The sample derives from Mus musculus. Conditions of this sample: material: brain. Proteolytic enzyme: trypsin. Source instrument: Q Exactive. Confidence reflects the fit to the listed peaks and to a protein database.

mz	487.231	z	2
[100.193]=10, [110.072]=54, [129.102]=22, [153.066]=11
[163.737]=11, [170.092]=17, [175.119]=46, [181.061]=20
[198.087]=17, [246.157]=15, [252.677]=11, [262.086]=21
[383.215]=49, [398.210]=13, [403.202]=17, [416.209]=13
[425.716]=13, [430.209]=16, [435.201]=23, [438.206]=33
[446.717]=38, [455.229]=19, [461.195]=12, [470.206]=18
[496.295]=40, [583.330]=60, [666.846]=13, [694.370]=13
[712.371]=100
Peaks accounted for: 175.119 y1 +R, 246.157 y2 +A, 383.215 y3 +H, 496.295 y4 +L, 583.330 y5 +S, 712.371 y6 +E, 430.209 y7++ +M(ox), 262.086 b2 +NM(ox), 694.370 y6-H2O, 398.210 y7-CH4SO++, 198.087 b2-CH4SO, 455.229 precursor-CH4SO++, 110.072 immonium H
Rank 1: NM(ox)ESLHAR - 0.99
Modifications: oxidation on M2 | Intensity explained: 62% | Source protein: Spectrin alpha chain, erythrocytic 1 (Spta1, P08032) | Protein positions: 878-885 | Taxon: Mus musculus | Observed mass: 972.447 Da | Residues the ladder does not order: none